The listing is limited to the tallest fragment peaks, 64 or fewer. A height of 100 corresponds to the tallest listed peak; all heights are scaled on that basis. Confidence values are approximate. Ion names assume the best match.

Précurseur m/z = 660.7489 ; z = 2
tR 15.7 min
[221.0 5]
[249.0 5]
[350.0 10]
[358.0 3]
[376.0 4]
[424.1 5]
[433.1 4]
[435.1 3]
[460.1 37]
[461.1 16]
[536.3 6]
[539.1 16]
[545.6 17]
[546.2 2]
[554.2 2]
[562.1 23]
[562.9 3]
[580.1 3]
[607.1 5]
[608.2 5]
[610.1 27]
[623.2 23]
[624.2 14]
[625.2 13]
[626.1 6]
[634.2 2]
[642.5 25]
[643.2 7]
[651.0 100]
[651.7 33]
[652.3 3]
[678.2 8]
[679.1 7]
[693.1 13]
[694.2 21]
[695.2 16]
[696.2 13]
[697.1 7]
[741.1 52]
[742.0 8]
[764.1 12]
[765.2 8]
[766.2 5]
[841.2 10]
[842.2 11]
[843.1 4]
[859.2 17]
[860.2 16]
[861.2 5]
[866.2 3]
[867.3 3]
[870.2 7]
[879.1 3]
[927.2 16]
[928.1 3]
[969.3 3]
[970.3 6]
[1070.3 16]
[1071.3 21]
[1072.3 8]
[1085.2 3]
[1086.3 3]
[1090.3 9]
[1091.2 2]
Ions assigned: 424.1 y4, 539.1 y5, 610.1 y6, 741.1 y7, 870.2 y8, 927.2 y9, 1090.3 y10, 545.6 y10^2+, 580.1 b5, 376.0 b3-18, 433.1 b4-18, 562.1 b5-18, 693.1 b6-18, 764.1 b7-18, 879.1 b8-18, 1085.2 b10-18, 651.7 p-18^2+, 562.9 b5-18 iso1, 742.0 y7 iso1, 765.2 b7-18 iso1, 928.1 y9 iso1, 1086.3 b10-18 iso1, 1091.2 y10 iso1
Hits: {"ETYGEMADCCAK": "very strong"}
PTMs: none; Formula: C52H81N13O21S3; Calculated mass: 1319.4832 Da; Taxon: Homo sapiens; Measured neutral mass: 1319.483 Da

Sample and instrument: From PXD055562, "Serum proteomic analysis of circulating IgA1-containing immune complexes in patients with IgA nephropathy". Species of origin: Homo sapiens. The study asks which serum proteins travel with IgA1 in circulating immune complexes in IgA nephropathy. Serum IgA1 from patients and healthy controls was purified and separated by size exclusion chromatography into three molecular forms: immune complexes, polymeric IgA1 and monomeric IgA1. Each form was proteolytically digested and its proteome profiled by LC-MS. The protein sample was treated with trypsin for digestion. Instrument used: LTQ Orbitrap Velos. Expect fragment mass errors of up to 0.5 m/z.